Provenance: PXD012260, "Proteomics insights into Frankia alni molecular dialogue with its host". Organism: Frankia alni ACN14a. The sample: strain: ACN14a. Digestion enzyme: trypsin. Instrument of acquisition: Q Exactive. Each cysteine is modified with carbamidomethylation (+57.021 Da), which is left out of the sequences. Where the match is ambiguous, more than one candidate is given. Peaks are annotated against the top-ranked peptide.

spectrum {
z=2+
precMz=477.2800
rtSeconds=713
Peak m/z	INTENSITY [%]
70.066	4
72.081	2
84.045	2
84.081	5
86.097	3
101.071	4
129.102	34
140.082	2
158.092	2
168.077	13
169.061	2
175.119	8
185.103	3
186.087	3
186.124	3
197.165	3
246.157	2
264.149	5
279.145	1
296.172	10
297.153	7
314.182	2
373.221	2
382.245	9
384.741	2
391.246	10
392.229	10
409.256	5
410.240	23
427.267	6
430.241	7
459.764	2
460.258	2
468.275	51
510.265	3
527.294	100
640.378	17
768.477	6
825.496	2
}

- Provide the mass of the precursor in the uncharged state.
  952.545 Da, from (m/z − 1.00728) × 2.

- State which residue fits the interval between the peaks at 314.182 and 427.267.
  With a residue mass of 113.084, leucine or isoleucine (L/I) matches the gap of 113.085.

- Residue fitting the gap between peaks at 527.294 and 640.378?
  A difference of 113.084 is observed; it matches leucine or isoleucine (L/I), residue mass 113.084.

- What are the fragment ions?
  P immonium at 70.07, Q-NH3 immonium at 84.05, K-NH3 immonium at 84.08, L/I immonium at 86.10, a1 at 101.07, a2 at 158.09, b2-H2O at 168.08, b2-NH3 at 169.06, y1 at 175.12, b2 at 186.09, int GK at 186.12, y5++ at 264.15, b3-H2O at 296.17, b3-NH3 at 297.15, b3 at 314.18, y3 at 373.22, y7++ at 384.74, b4-H2O at 409.26, b4-NH3 at 410.24, b4 at 427.27, y4 at 430.24, p-H2O++ at 468.28, y5-NH3 at 510.27, y5 at 527.29, y6 at 640.38, y7 at 768.48, y8 at 825.50

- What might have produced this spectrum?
  QGKLPGPTR
Estimated probability: 99%

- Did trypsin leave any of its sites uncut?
  n = 1; after K3.

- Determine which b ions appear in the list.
  b2, b3 and b4.

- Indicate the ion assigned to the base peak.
  The peak at m/z 527.294 is y5: the last 5 residues (PGPTR), charge 1+.